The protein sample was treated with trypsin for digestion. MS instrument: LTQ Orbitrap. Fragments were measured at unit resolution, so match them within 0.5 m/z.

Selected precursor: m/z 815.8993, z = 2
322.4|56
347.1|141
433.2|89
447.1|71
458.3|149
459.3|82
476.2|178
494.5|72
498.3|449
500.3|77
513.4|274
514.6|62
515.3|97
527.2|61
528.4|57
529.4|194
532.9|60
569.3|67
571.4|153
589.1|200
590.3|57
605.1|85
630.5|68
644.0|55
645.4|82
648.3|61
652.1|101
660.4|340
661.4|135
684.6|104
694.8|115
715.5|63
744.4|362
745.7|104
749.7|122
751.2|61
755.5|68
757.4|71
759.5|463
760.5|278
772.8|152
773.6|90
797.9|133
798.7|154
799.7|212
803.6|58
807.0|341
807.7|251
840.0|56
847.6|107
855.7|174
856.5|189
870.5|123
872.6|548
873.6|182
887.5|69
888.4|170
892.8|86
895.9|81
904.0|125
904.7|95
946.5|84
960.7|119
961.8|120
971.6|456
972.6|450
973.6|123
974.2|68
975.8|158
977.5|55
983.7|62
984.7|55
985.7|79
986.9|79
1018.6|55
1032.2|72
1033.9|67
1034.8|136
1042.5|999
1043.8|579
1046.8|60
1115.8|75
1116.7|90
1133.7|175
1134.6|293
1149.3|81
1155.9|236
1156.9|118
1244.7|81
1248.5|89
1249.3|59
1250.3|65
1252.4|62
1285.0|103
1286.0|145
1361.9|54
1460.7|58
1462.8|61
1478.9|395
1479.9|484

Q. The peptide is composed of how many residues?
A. 14 residues long.

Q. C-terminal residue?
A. K, that is, lysine.

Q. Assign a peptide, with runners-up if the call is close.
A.
#1 C(cam)GEEIAVQFVDMVK(+6) (99%)

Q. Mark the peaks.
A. 347.1 b3+, 458.3 b4-H2O+, 476.2 b4+, 498.3 y4+, 571.4 b5-H2O+, 589.1 b5+, 590.3 b5+ iso1, 660.4 b6+, 661.4 b6+ iso1, 744.4 y6+, 759.5 b7+, 760.5 b7+ iso1, 807.0 precursor-H2O++, 870.5 b8-NH3+, 872.6 y7+, 873.6 y7+ iso1, 887.5 b8+, 971.6 y8+, 1042.5 y9+, 1116.7 b10-NH3+, 1133.7 b10+, 1155.9 y10+, 1156.9 y10+ iso1, 1248.5 b11+, 1249.3 b11+ iso1, 1285.0 y11+, 1460.7 b13-H2O+, 1478.9 b13+

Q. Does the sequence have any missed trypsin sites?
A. No missed sites.